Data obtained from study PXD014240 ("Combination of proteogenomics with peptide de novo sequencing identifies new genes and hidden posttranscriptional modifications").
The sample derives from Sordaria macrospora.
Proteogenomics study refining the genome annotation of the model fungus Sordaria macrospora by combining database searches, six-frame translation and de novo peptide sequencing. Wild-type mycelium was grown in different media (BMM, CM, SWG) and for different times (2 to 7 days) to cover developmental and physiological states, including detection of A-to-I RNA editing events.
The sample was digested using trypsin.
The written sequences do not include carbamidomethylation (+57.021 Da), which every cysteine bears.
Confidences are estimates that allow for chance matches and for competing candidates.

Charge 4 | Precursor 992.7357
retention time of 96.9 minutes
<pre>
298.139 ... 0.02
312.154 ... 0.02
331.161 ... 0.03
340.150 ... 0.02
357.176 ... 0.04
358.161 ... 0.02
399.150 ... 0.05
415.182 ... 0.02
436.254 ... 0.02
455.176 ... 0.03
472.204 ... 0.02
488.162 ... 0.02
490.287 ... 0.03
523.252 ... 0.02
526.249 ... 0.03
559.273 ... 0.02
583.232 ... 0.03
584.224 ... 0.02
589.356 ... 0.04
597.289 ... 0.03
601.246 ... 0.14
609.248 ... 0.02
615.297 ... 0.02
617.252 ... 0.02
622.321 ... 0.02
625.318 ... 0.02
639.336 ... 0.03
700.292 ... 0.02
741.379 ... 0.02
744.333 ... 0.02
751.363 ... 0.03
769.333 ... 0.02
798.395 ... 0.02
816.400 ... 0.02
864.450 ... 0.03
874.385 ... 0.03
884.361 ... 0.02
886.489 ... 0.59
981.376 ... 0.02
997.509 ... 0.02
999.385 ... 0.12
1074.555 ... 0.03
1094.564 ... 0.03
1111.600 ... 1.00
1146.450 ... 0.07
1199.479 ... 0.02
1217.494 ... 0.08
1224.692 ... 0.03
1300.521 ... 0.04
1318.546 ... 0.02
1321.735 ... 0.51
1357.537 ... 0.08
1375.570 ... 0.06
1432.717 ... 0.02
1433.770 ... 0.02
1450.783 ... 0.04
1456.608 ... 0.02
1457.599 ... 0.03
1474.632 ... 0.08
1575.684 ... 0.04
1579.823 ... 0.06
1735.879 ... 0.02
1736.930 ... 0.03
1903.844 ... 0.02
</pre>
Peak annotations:
1111.600: y(10)
886.489: y(8)
1321.735: y(12)
601.246: b(5)
999.385: b(9)
1217.494: b(11)
1474.632: b(14)
1146.450: b(10)
1579.823: y(14)
1375.570: b(13)
399.150: PADD internal
1450.783: y(13)
357.176: b(3)
1575.684: b(15)
1300.521: b(12)-H2O
589.356: y(5)
526.249: PAEVE internal
455.176: b(4)-NH3
639.336: PAEVEI internal
490.287: y(4)
1094.564: y(10)-NH3
583.232: b(5)-H2O
1457.599: b(14)-NH3
1224.692: y(11)
331.161: TTQ internal
1318.546: b(12)
298.139: EPA internal
523.252: PQPAE internal
472.204: b(4)
584.224: b(5)-NH3
617.252: PADDFA internal
622.321: PQPAEV internal
358.161: IDE internal
981.376: b(9)-H2O
884.361: b(8)
415.182: GVEE internal
436.254: PLPQ internal
340.150: b(3)-NH3
1903.844: b(18)
997.509: y(9)-NH3
769.333: b(7)
1456.608: b(14)-H2O
1199.479: b(11)-H2O
Peptide call: QDIDEPADDFATGVTTQVESLGVEEPLPQPAEVEITK
Confidence in the match: near certain
Chemical formula: C172H271N41O66 | Precursor mass error: +0.7 ppm | Matched intensity: 87% | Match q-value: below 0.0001 | Organism: Sordaria macrospora | Observed mass: 3966.914 Da | Order not fixed by the main ion series: Q1-I3, P6-A7, T16-V18, E19-V23, P28-Q29, P30-E32, E34-K37